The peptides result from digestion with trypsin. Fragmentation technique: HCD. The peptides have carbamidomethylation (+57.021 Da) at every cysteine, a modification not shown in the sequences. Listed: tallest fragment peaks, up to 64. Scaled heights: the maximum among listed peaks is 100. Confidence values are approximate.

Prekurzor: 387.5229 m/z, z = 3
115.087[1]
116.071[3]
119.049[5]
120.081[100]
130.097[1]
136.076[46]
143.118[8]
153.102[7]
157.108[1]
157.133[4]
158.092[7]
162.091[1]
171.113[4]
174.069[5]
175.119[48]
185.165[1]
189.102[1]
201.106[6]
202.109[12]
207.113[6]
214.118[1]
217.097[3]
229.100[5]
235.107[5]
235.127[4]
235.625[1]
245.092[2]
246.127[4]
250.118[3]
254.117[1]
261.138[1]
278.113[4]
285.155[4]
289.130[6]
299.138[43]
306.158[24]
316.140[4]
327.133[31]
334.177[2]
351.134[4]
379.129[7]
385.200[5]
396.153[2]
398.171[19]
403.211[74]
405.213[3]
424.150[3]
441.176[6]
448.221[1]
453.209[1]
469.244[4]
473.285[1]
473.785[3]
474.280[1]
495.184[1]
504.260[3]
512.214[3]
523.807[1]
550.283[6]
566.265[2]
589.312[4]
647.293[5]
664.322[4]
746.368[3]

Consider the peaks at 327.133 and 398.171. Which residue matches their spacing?
The gap amounts to 71.038; the matching residue is alanine (A) at residue mass 71.037.

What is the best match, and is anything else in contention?
YYAVNFPMR [0.99]

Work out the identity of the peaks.
immonium F 120.08 | immonium Y 136.08 | AV-CO internal 143.12 | y(1)-H2O+ 157.11 | y(1)-NH3+ 158.09 | AV internal 171.11 | y(1)+ 175.12 | PM-CO internal 201.11 | y(3)++ 202.11 | YA-CO internal 207.11 | VN internal 214.12 | PM internal 229.10 | YA internal 235.11 | AVN internal 285.16 | y(2)-NH3+ 289.13 | a(2)+ 299.14 | y(2)+ 306.16 | b(2)+ 327.13 | YAV internal 334.18 | y(3)-H2O+ 385.20 | b(3)+ 398.17 | y(3)+ 403.21 | YAVN internal 448.22 | y(4)+ 550.28 | y(5)-NH3+ 647.29 | y(5)+ 664.32 | y(6)-NH3+ 746.37